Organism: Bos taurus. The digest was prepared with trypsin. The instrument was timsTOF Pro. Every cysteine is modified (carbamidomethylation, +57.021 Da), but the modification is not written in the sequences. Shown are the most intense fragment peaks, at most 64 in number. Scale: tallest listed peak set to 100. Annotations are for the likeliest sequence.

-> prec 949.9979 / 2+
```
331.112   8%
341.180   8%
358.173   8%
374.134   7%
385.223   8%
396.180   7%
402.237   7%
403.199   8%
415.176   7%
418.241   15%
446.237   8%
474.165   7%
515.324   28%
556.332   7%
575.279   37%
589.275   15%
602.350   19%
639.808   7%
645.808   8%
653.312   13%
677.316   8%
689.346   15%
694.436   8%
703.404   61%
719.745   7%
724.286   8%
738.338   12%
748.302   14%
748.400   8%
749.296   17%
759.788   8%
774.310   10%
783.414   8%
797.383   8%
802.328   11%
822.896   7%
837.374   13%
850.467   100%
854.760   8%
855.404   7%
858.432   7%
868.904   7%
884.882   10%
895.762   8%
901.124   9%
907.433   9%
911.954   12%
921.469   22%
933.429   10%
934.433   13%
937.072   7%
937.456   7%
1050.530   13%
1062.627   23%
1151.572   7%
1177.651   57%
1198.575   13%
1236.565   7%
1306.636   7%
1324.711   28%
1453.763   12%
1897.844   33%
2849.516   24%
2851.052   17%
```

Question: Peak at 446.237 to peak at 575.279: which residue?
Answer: With a residue mass of 129.043, glutamate (E) matches the gap of 129.042.

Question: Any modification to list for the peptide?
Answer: None to report.

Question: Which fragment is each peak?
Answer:
mz,ion
402.237,y3+ +LNR
515.324,y4+ +I
602.350,y5+ +S
703.404,y6+ +T
850.467,y7+ +F
1062.627,y9+ +LV
1177.651,y10+ +D
1324.711,y11+ +F
1453.763,y12+ +E
446.237,b4+
575.279,b5+ +E
837.374,b7+ +FD
385.223,y3-NH3+
933.429,b8-NH3+
418.241,a4+

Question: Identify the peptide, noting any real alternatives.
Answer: ALNFEFDLVFTSILNR - very high, 99%

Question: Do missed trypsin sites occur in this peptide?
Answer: It has none.

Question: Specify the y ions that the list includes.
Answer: y3, y4, y5, y6, y7, y9, y10, y11 and y12.

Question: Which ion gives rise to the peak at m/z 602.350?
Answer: Ion: y5+. m/z: 602.350. Corresponds to the last 5 residues (SILNR), charge 1+.

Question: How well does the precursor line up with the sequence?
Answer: The deviation from the calculated m/z of 950.0042 is -6.6 ppm.